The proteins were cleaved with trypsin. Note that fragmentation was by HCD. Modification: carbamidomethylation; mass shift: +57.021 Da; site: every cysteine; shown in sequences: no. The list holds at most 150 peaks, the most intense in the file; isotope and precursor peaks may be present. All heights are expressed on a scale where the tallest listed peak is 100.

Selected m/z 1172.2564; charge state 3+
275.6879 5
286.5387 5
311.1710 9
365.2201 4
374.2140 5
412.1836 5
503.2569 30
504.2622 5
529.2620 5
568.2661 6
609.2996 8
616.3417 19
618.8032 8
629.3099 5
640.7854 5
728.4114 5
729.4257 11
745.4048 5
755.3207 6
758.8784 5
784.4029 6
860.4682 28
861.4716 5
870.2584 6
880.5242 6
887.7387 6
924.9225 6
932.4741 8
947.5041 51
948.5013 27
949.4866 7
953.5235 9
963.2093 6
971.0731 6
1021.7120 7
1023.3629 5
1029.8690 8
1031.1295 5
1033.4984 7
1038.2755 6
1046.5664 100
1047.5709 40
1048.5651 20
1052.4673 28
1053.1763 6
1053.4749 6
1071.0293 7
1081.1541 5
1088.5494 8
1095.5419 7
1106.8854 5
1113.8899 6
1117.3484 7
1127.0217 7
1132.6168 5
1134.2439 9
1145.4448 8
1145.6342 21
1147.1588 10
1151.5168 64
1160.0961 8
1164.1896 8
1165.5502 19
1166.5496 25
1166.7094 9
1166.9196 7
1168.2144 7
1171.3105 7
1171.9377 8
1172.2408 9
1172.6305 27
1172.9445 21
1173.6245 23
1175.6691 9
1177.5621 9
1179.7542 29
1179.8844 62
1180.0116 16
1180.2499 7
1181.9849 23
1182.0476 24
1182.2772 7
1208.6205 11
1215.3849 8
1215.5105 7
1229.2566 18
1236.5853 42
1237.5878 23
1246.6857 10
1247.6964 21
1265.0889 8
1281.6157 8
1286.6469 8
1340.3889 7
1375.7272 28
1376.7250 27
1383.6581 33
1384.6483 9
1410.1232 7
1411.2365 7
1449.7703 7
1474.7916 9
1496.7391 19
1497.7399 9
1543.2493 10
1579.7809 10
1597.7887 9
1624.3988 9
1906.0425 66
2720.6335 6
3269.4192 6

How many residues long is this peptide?
32 residues long.

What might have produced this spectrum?
IHQTEGDGDVLAFLTGQEEVETVVSMLIEQAR 99%

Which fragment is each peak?
374.21 (y3); 503.26 (y4); 616.34 (y5); 729.43 (y6); 365.22 (y6++); 860.47 (y7); 947.50 (y8); 1046.57 (y9); 1145.63 (y10); 1246.69 (y11); 1375.73 (y12); 1474.79 (y13); 609.30 (b5); 1052.47 (b10); 1165.55 (b11); 1236.59 (b12); 618.80 (b12++); 1383.66 (b13); 1496.74 (b14); 1597.79 (b15); 1579.78 (b15-H2O); 504.26 (y4 M+1); 861.47 (y7 M+1); 948.50 (y8 M+1); 1047.57 (y9 M+1); 1048.57 (y9 M+2); 1053.47 (b10 M+1); 1166.55 (b11 M+1); 1237.59 (b12 M+1); 1376.73 (y12 M+1); 1497.74 (b14 M+1)

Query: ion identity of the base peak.
m/z 1046.5664 is identified as y9, representing the last 9 residues (VSMLIEQAR), charge 1+.

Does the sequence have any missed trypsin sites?
No missed cleavages.